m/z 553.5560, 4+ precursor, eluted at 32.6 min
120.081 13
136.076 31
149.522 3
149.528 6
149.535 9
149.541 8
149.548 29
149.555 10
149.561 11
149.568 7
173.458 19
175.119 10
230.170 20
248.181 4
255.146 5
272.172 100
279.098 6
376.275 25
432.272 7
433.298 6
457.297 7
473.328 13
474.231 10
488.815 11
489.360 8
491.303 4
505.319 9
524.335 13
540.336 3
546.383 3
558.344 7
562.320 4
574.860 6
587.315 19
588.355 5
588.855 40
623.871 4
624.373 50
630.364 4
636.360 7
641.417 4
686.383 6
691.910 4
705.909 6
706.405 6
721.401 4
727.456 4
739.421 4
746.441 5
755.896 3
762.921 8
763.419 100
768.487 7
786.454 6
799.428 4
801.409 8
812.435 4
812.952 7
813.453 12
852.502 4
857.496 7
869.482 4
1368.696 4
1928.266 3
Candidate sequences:
- (+229.16)-FK(+229.16)EIAEAYDVLSDPR - near certain, 99%
Molecular formula: C95[13C]8H161N21[15N]2O30
Calculated mass: 2210.1989 Da
Precursor error: -1.8 ppm
Intensity explained: 61%
Bonds covered: 11 of 14
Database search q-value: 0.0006
Protein's organism: Homo sapiens
Precursor neutral mass: 2210.195 Da
Annotation: 272.172 = y2; 763.419 = b9++; 624.373 = b7++; 588.855 = b6++; 136.076 = imm. Y; 230.170 = intact tag; 587.315 = y5; 524.335 = b5++; 120.081 = imm. F; 813.453 = b10++ M+1; 488.815 = b4++; 474.231 = y4; 175.119 = y1; 801.409 = y7; 812.952 = b10++; 432.272 = b3++; 279.098 = internal YD; 706.405 = b8++ M+1; 686.383 = y6; 705.909 = b8++; 255.146 = y2-NH3

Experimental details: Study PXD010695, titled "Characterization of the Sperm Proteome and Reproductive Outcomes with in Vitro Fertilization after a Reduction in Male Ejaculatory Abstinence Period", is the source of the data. Derived from Homo sapiens. The sample: material: sperm from semen; clinical group: normal. The peptides result from digestion with trypsin. For these measurements the instrument was Orbitrap Fusion and fragmentation was done by HCD.